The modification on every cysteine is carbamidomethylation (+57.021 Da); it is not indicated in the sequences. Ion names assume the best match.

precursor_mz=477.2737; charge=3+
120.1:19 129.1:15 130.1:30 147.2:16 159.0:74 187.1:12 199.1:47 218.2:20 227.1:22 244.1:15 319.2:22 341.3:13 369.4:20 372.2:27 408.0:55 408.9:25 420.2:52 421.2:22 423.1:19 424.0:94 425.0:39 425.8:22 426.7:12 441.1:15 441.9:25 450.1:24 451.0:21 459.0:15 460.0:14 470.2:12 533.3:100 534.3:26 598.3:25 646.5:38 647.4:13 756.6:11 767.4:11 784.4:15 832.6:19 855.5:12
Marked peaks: [(129.1, "y1-H2O"), (130.1, "y1-NH3"), (147.2, "y1"), (159.0, "W immonium"), (199.1, "a2"), (218.2, "y2"), (227.1, "b2"), (319.2, "y3"), (341.3, "b3"), (420.2, "y4"), (470.2, "b4"), (533.3, "y5"), (534.3, "y5 M+1"), (598.3, "b5"), (646.5, "y6"), (647.4, "y6 M+1"), (767.4, "b6-NH3"), (784.4, "b6"), (832.6, "y7")]
Proposed sequence: LINEQWLLTTAK
Confidence in the match: very high
Modified residues: none
Chemical formula: C66H108N16O19
Mass error: +1.1 ppm
Share of listed intensity explained: 52%
Bond coverage: 10 of 11
Precursor neutral mass: 1428.799 Da
Termini: one end was not made by the enzyme
Residues the ladder does not order: none

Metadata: The sample is from Homo sapiens. The sample: material: neuron-derived exosomes from blood plasma; clinical group: Parkinson disease; extract: L1CAM immunocapture, S-trap tryptic digest. Digestion of the proteins employed trypsin. Note that the data were acquired on Orbitrap Fusion with HCD fragmentation. Fragments were measured at unit resolution, so match them within 0.5 m/z.